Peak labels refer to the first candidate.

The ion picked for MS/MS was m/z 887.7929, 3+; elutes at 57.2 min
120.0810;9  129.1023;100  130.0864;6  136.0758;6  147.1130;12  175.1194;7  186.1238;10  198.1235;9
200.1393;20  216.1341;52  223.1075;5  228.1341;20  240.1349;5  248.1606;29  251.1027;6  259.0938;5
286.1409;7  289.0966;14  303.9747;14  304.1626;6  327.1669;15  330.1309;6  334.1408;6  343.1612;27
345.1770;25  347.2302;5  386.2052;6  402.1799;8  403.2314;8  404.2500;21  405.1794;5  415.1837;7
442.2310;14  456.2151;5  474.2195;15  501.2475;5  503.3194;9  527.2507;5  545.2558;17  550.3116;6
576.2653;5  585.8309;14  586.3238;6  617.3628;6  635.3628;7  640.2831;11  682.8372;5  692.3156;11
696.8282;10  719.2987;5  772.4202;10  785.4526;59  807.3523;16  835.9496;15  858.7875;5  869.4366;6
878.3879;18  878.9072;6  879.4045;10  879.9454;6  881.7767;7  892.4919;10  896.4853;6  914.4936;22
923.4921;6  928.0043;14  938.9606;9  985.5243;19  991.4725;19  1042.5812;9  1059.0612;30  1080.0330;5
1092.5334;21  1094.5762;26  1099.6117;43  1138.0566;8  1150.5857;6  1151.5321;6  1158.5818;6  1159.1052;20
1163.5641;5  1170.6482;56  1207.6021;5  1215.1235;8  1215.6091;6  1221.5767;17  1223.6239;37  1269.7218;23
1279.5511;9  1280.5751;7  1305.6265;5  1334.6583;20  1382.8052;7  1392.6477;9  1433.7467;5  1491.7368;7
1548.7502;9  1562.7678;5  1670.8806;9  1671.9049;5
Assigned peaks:
147.1130,y1
248.1606,y2
347.2302,y3
404.2500,y4
503.3194,y5
617.3628,y6
785.4526,y8
914.4936,y9
1042.5812,y10
1099.6117,y11
550.3116,y11^2+
1170.6482,y12
585.8309,y12^2+
1269.7218,y13
635.3628,y13^2+
1382.8052,y14
1670.8806,y16
835.9496,y16^2+
892.4919,y17^2+
928.0043,y18^2+
985.5243,y19^2+
1059.0612,y20^2+
1094.5762,y21^2+
1159.1052,y22^2+
1223.6239,y23^2+
216.1341,b2
345.1770,b3
474.2195,b4
545.2558,b5
807.3523,b7
878.3879,b8
991.4725,b9
1279.5511,b11
640.2831,b11^2+
1392.6477,b12
696.8282,b12^2+
1562.7678,b14
938.9606,b17^2+
1080.0330,b20^2+
1207.6021,b23^2+
129.1023,y1-18
130.0864,y1-17
896.4853,y9-18
1150.5857,y22-17^2+
198.1235,b2-18
327.1669,b3-18
456.2151,b4-18
527.2507,b5-18
881.7767,p-18^3+
186.1238,GK internal
228.1341,VAG internal
259.0938,EE internal
289.0966,C[+57.0215]Q internal
330.1309,EEA internal
334.1408,AFD internal
386.2052,AGKE internal
402.1799,IC[+57.0215]Q internal
405.1794,AFDA internal
501.2475,C[+57.0215]QLV internal
120.0810,imm. F
Match: SKEEAFDAIC[+57.0215]QLVAGKEPANVGVTK
Certainty: near certain, 99%
Modified residues: carbamidomethylation on C10
Molecular formula: C115H189N31O39S
Calculated mass: 2660.3480 Da
Error: +3.3 ppm
Cleavages seen: 21 of 24
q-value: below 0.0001
From protein: Tubulin polymerization-promoting protein family member 3 (TPPP3, Q9BW30)
Organism: Homo sapiens
Observed mass: 2660.357 Da

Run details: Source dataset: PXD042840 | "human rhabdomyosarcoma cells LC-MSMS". The sample was obtained from Homo sapiens. The sample: strain: RD cell line; EV-A71 strain H; material: cells; medium: DMEM with 2% FBS; treatment: EV-A71 infection + Pien Tze Huang; dose: 20 µg/mL Pien Tze Huang; MOI 0.01; time: 24 h. Protease for the digest: trypsin. Mass spectrometer Q Exactive HF, fragmentation HCD.